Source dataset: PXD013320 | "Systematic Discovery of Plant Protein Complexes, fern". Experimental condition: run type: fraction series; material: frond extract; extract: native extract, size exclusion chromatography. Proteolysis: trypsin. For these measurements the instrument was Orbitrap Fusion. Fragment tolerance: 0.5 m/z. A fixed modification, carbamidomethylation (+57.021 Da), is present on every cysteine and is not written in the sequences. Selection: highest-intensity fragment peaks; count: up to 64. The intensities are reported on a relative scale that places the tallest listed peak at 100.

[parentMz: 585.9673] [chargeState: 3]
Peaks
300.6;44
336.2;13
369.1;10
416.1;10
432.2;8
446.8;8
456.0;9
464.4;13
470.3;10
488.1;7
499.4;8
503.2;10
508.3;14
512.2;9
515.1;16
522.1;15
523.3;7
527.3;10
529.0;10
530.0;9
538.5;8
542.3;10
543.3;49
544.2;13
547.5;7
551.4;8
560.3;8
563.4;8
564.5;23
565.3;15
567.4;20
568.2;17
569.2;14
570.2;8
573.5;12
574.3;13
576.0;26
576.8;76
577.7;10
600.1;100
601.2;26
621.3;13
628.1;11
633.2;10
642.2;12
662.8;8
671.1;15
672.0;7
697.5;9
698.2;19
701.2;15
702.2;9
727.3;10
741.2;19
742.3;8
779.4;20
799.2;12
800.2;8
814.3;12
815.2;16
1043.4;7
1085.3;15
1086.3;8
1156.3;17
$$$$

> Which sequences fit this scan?
ASEGGLIISEGAAPAAEGR, confident, 99%

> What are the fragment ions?
432.2 y4+; 503.2 y5+; 600.1 y6+; 300.6 y6++; 671.1 y7+; 336.2 y7++; 464.4 y10++; 508.3 y11++; 564.5 y12++; 621.3 y13++; 515.1 b6+; 628.1 b7+; 741.2 b8+; 1085.3 b12+; 543.3 b12++; 1156.3 b13+; 662.8 b15++; 698.2 b16++; 799.2 y9+ or y17++; 601.2 y6+ M+1; 672.0 y7+ M+1; 1086.3 b12+ M+1